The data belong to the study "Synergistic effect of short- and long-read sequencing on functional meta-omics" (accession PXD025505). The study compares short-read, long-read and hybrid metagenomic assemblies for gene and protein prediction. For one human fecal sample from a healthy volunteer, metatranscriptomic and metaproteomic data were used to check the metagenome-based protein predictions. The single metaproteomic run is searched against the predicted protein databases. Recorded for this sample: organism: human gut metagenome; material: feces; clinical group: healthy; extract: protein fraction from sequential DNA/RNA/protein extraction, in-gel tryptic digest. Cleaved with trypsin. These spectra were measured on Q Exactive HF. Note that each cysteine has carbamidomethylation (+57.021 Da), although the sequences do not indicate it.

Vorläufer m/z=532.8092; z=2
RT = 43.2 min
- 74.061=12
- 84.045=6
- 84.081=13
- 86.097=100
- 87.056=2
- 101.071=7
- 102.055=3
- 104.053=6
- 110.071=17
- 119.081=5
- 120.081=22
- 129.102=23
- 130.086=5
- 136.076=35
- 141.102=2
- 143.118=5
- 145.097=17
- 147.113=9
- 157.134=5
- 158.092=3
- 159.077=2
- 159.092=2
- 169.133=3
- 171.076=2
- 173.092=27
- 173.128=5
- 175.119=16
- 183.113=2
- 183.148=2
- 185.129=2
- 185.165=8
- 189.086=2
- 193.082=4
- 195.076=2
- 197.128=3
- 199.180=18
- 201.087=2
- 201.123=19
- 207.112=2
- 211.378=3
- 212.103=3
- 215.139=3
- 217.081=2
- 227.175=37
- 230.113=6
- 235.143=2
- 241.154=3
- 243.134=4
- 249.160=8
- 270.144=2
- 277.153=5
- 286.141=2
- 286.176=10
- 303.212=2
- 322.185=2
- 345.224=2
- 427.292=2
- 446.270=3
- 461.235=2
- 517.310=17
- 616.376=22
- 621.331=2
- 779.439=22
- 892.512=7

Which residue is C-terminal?
The residue is arginine (R).

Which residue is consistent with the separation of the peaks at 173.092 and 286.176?
The two peaks differ by 113.084; this matches leucine or isoleucine (L/I), residue mass 113.084.

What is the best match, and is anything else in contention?
TALYVATVAR, high

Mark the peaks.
{"74.061": "a(1)", "86.097": "imm L/I", "136.076": "imm Y", "145.097": "a(2)", "157.134": "int. AL-CO", "158.092": "y(1)-NH3", "173.092": "b(2)", "173.128": "int. TV-CO", "175.119": "y(1)", "183.113": "int. TV-H2O", "185.129": "int. AL", "201.123": "int. TV", "249.160": "int. LY-CO", "277.153": "int. LY", "286.176": "b(3)", "345.224": "y(3)", "446.270": "y(4)", "517.310": "y(5)", "616.376": "y(6)", "779.439": "y(7)"}

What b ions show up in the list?
b2 and b3.

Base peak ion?
The ion at m/z 86.097 is imm L/I, corresponding to the immonium ion of leucine or isoleucine.

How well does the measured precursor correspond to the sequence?
Calculation gives m/z 532.8086, hence an error of +1.2 ppm.